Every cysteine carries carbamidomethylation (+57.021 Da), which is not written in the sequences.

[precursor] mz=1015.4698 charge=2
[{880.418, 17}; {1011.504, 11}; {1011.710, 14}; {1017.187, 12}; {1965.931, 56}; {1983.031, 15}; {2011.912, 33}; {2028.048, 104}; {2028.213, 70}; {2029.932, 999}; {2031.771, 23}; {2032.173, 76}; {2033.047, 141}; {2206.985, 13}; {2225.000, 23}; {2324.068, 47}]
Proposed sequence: FNLSTSTHDFPAM[Oxidation]FGDVK
Confidence: 45%
Measured neutral mass: 2028.925 Da
Interpreted peaks:
[{880.418, 17} (y8); {1011.504, 11} (unknown); {1011.710, 14} (unknown); {1017.187, 12} (unknown); {1965.931, 56} (unknown); {1983.031, 15} (unknown); {2011.912, 33} (unknown); {2028.048, 104} (unknown); {2028.213, 70} (unknown); {2029.932, 999} (precursor); {2031.771, 23} (unknown); {2032.173, 76} (unknown); {2033.047, 141} (unknown); {2206.985, 13} (unknown); {2225.000, 23} (unknown); {2324.068, 47} (unknown)]

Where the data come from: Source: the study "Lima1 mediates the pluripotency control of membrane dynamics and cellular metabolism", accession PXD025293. The biological material was derived from Mus musculus. Recorded for this sample: treatment: proximity-dependent biotinylation of Lima1 interactors; extract: anti-biotin antibody enrichment of biotinylated peptides. Peptides were generated by digestion with trypsin. MS instrument: timsTOF Pro. Multiply charged fragments may be listed at their singly charged m/z, since the data were charge-deconvoluted.